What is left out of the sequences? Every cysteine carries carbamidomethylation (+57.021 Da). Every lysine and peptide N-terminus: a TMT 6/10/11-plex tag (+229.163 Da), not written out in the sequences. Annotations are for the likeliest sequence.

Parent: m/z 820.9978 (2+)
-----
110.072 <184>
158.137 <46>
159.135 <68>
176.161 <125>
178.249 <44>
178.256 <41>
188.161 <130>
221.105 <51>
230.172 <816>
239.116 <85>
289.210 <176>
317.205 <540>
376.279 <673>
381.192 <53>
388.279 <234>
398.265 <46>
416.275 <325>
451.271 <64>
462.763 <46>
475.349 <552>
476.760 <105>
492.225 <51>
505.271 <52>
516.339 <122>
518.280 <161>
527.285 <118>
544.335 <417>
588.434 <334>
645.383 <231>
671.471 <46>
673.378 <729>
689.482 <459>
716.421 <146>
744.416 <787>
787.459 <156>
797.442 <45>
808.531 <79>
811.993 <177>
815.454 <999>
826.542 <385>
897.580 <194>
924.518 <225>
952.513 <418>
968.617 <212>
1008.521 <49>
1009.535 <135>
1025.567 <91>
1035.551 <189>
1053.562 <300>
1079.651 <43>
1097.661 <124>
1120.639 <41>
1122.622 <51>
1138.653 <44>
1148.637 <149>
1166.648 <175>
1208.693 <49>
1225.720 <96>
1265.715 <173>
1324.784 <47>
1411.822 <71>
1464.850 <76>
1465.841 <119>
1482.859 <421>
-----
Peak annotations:
mz,ion
376.28,y1
475.35,y2
588.43,y3
689.48,y4
826.54,y5
897.58,y6
968.62,y7
1097.66,y8
1225.72,y9
1324.78,y10
317.21,b1
416.28,b2
544.34,b3
673.38,b4
744.42,b5
815.45,b6
952.51,b7
476.76,b7^2+
1053.56,b8
527.29,b8^2+
1166.65,b9
1265.72,b10
671.47,y4-18
808.53,y5-18
1079.65,y8-18
1208.69,y9-17
398.27,b2-18
797.44,b6-18
1035.55,b8-18
518.28,b8-18^2+
1148.64,b9-18
289.21,a1
388.28,a2
516.34,a3
645.38,a4
716.42,a5
787.46,a6
924.52,a7
1025.57,a8
1138.65,a9
811.99,precursor-18^2+
221.11,int. HT-18
239.12,int. HT
381.19,int. AAHT
451.27,int. HTIV
110.07,immonium H
230.17,intact tag
Likeliest peptide: SVQEAAHTIVK - 99%
Mods: only the fixed ones | Formula: C67[13C]8H127N17[15N]2O21 | Monoisotopic mass: 1639.9663 Da | Bond coverage: 10 of 10 | Taxon: Desulfitobacterium hafniense | Neutral mass: 1639.981 Da | Residues whose order the peaks leave open: none

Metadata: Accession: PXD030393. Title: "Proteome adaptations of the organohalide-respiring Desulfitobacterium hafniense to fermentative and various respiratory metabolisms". Origin (species): Desulfitobacterium hafniense DCB-2. Recorded for this sample: strain: DCB-2; material: cells; extract: OFF-Gel peptide fraction; fraction: 09. Enzymatic digestion was performed using trypsin. The mass spectrometer used was Orbitrap Fusion Lumos, with HCD as the fragmentation method.